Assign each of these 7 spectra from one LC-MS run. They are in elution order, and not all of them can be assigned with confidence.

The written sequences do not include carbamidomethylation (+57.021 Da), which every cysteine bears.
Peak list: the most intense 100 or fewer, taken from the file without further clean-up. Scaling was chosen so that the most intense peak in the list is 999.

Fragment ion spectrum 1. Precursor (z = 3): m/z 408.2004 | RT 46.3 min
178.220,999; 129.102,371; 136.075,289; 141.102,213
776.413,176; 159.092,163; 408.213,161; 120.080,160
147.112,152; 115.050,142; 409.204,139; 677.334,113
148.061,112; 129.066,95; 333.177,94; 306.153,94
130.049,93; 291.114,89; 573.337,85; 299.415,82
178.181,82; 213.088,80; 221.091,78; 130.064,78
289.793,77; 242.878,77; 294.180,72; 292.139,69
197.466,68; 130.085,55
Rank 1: not identified

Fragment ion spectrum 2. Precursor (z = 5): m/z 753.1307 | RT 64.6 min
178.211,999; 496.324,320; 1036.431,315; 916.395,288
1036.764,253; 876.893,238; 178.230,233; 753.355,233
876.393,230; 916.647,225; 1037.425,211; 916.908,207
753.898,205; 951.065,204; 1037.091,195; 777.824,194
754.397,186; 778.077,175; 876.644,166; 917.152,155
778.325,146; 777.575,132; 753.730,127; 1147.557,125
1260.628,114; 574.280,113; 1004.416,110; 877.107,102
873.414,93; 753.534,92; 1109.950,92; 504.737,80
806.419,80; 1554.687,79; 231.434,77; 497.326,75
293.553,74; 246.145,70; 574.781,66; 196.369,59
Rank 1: unknown

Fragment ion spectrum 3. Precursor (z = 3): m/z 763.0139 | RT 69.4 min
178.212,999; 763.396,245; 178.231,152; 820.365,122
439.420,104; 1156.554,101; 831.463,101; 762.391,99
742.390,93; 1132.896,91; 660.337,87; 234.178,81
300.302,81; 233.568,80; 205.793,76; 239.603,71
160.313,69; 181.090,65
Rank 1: SFK(gg)MADLGLTECCGNSNLR, 0.60
Annotation:
mz,ion
660.337,y6
820.365,y7

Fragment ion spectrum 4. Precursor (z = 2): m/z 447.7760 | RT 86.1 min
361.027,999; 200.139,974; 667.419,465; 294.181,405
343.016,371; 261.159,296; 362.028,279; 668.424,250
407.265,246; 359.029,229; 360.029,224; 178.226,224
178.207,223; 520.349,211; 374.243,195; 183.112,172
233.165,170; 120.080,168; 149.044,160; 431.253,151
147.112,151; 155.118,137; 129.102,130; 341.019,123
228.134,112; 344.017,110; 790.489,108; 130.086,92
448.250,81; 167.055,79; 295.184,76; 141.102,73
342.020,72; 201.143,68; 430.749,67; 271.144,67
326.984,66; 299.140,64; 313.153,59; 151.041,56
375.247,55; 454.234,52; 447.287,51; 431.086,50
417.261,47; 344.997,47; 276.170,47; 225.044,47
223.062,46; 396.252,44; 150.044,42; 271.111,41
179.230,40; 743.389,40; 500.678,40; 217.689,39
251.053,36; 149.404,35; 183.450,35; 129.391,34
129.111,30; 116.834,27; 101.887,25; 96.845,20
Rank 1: NIFLLFK, 0.85
Backbone bonds with an ion: 5 of 6
Order taken from the database: N1-I2
Annotation:
mz,ion
120.080,Imm-F
129.102,y1-H2O
130.086,y1-NH3
147.112,y1
200.139,a2
201.143,a2 isotope
228.134,b2
276.170,y2-H2O
294.181,y2
295.184,y2 isotope
374.243,internal-IFL
375.247,internal-IFL isotope
407.265,y3
520.349,y4
667.419,y5
668.424,y5 isotope

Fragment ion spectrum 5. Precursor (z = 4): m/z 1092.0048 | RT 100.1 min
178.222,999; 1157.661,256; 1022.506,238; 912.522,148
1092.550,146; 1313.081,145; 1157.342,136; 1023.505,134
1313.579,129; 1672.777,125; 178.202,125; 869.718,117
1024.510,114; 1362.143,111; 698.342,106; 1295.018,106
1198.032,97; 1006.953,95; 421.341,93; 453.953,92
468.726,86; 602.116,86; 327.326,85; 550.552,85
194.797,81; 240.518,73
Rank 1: none found

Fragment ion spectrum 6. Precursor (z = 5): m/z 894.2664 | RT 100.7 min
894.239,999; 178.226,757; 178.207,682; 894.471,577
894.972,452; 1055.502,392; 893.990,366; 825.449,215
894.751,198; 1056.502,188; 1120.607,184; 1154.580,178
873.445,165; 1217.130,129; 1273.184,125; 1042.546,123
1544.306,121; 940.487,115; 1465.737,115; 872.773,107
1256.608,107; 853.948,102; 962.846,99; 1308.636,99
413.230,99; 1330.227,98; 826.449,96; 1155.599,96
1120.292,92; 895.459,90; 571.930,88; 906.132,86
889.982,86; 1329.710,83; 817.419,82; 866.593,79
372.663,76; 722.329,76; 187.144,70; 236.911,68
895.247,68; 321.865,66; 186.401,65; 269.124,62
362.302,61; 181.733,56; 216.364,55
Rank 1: AVLFCLSEDK(gg)KNIILEEGKEILVGDVGQTVDDPYATFVK, 0.20; AVLFCLSEDKK(gg)NIILEEGKEILVGDVGQTVDDPYATFVK, 0.20; AVLFCLSEDKKNIILEEGK(gg)EILVGDVGQTVDDPYATFVK, 0.15
Annotation for the first candidate:
mz,ion
413.230,y7²⁺
825.449,y7
826.449,y7 isotope
940.487,y8
1055.502,y9
1056.502,y9 isotope
1154.580,y10

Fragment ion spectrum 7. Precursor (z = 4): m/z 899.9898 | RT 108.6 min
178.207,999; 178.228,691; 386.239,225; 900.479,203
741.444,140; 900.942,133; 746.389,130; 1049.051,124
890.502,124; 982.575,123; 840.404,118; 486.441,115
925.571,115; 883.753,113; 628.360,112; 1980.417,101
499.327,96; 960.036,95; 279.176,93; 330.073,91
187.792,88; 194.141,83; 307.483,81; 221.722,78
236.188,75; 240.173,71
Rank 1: not identified

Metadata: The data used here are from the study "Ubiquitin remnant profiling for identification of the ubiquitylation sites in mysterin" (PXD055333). Sampled organism(s): Homo sapiens. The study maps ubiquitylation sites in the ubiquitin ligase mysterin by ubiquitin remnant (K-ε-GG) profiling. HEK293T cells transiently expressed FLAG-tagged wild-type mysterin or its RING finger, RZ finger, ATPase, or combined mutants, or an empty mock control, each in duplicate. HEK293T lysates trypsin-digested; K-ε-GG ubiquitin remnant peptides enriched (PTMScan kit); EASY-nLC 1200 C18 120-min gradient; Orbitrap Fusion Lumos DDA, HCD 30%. Protease used: trypsin. Measured on Orbitrap Fusion Lumos (HCD).